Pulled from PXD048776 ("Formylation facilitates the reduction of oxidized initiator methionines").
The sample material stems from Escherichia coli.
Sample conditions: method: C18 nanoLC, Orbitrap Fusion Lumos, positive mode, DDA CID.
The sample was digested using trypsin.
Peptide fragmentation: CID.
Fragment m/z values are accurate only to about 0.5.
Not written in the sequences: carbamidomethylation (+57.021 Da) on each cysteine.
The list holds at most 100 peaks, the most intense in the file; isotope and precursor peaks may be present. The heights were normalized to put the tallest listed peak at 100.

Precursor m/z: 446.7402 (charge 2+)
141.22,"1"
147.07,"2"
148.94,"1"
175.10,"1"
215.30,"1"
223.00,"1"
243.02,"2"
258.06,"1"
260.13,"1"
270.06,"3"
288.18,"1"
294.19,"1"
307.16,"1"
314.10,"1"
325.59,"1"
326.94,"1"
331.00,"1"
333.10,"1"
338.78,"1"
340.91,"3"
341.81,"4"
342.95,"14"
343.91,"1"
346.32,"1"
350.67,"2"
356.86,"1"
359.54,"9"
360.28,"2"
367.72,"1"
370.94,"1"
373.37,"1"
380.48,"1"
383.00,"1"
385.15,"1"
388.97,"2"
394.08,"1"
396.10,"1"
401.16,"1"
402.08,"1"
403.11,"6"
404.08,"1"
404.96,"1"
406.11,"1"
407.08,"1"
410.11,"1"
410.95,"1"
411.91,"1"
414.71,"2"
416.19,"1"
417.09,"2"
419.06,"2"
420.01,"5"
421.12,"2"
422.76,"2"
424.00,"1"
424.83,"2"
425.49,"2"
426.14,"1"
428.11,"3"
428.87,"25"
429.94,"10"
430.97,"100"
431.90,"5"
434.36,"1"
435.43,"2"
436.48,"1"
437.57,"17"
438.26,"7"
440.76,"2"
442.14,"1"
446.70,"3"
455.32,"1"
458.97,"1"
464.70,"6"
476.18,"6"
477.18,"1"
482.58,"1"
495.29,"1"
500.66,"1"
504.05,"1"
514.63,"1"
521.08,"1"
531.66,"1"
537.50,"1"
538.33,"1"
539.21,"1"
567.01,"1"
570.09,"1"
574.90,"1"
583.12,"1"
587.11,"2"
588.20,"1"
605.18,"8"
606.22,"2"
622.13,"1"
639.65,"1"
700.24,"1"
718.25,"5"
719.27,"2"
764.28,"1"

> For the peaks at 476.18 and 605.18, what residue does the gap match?
Taking the difference yields 129.00, in agreement with glutamate (E), residue mass 129.04.

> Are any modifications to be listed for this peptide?
No modification to report.

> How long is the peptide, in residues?
A total of 8 residues.

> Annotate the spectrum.
prec-H2O 2+ (437.57) | y6 2+ (359.54) | y5 (605.18) | y7 2+ (403.11) | y4 (476.18) | b3-H2O (270.06) | b4 (417.09) | y5 isotope (606.22) | y4 isotope (477.18)

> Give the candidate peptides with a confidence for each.
  SSLESNKK - 0.99

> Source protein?
Uncharacterized protein YtfJ (ytfJ, P39187), residues 115 to 122.

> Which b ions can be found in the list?
b4.

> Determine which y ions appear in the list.
y4, y5, y6 and y7.

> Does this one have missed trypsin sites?
Cleavage did not occur after K7; the total is 1.